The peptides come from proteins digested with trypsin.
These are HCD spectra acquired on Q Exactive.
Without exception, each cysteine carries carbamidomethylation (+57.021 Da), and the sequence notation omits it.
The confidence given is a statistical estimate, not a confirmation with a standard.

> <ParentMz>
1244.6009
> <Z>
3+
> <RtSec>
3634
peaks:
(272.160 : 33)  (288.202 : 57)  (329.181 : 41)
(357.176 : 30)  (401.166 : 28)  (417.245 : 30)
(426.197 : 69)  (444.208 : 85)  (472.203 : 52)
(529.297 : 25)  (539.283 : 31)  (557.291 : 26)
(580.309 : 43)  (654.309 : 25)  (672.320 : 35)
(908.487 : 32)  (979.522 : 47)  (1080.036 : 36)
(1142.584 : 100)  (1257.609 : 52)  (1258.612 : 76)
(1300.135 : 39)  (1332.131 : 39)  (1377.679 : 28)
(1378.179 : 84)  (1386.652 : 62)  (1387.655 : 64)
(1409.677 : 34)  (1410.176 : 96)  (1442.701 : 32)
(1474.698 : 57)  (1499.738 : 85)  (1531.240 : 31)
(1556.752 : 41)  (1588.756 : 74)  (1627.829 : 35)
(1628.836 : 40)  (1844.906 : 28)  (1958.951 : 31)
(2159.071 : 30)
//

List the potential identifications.
SLAGDIDLEGVM[Oxidation]IEDSLNSEKLEDYANTLYELR
Assignment confidence: confident, 99%
Other candidates: none found

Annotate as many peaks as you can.
b3: 272.160
y2: 288.202
b4: 329.181
internal LAGD: 357.176
internal GDID: 401.166
y3: 417.245
b5-H2O: 426.197
b5: 444.208
a6: 529.297
b6-H2O: 539.283
b6: 557.291
y4: 580.309
b7-H2O: 654.309
b7: 672.320
y7: 908.487
y8: 979.522
y9: 1142.584
y10: 1257.609
y10 13C: 1258.612
y24-CH4SO++: 1377.679
y24-CH4SO++ 13C: 1378.179
y11: 1386.652
y11 13C: 1387.655
y24++: 1409.677
y24++ 13C: 1410.176
y12: 1499.738
y13: 1627.829
y13 13C: 1628.836

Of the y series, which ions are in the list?
y2, y3, y4, y7, y8, y9, y10, y11, y12, y13 and y24.

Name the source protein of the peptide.
Phosphate acetyltransferase (pta, O52593, Acetivibrio thermocellus), residues 54 to 86.

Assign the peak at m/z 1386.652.
m/z 1386.652 is due to y11, that is, the last 11 residues (EDYANTLYELR), charge 1+.

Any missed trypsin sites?
After K21; 1 in total.